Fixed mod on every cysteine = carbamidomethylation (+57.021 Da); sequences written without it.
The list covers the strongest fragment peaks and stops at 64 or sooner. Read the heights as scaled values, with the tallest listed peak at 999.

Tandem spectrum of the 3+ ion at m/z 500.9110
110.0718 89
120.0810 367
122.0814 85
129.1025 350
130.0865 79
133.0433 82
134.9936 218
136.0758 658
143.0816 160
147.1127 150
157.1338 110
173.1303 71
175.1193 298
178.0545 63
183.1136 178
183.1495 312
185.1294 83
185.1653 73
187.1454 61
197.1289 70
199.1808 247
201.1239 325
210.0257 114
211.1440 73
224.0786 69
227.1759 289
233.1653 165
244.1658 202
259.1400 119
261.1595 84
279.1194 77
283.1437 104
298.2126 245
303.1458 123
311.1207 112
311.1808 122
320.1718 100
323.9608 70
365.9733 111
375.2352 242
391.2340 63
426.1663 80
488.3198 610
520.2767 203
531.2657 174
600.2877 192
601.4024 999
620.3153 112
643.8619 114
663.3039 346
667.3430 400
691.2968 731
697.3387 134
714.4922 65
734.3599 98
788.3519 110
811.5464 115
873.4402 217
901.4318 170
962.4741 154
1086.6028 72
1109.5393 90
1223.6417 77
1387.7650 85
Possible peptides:
- EVYFDLNGEMRK (confidence 0.90)
Formula: C66H101N17O21S; Cleavages seen: 5 of 11; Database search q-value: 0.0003; Species: Saccharomyces cerevisiae; Order taken from the database: E1-Y3, D5-L6, G8-R11
Marked peaks:
110.0718 89 n/a
120.0810 367 imm F
122.0814 85 n/a
129.1025 350 y1-H2O
130.0865 79 y1-NH3
133.0433 82 n/a
134.9936 218 n/a
136.0758 658 imm Y
143.0816 160 n/a
147.1127 150 y1
157.1338 110 n/a
173.1303 71 n/a
175.1193 298 n/a
178.0545 63 n/a
183.1136 178 n/a
183.1495 312 n/a
185.1294 83 n/a
185.1653 73 n/a
187.1454 61 n/a
197.1289 70 n/a
199.1808 247 n/a
201.1239 325 a2
210.0257 114 n/a
211.1440 73 n/a
224.0786 69 n/a
227.1759 289 n/a
233.1653 165 n/a
244.1658 202 n/a
259.1400 119 n/a
261.1595 84 n/a
279.1194 77 n/a
283.1437 104 n/a
298.2126 245 n/a
303.1458 123 n/a
311.1207 112 n/a
311.1808 122 n/a
320.1718 100 n/a
323.9608 70 n/a
365.9733 111 n/a
375.2352 242 n/a
391.2340 63 n/a
426.1663 80 n/a
488.3198 610 n/a
520.2767 203 n/a
531.2657 174 n/a
600.2877 192 n/a
601.4024 999 n/a
620.3153 112 y5
643.8619 114 n/a
663.3039 346 n/a
667.3430 400 n/a
691.2968 731 n/a
697.3387 134 n/a
714.4922 65 n/a
734.3599 98 y6
788.3519 110 n/a
811.5464 115 n/a
873.4402 217 n/a
901.4318 170 n/a
962.4741 154 y8
1086.6028 72 n/a
1109.5393 90 y9
1223.6417 77 n/a
1387.7650 85 n/a

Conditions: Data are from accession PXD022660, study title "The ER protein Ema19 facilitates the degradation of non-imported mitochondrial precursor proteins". The study's record names Chlamydomonas reinhardtii and Saccharomyces cerevisiae. The digest was prepared with trypsin. These spectra were measured on Q Exactive HF. Fragments with a clear isotope pattern were recalculated as singly charged ions.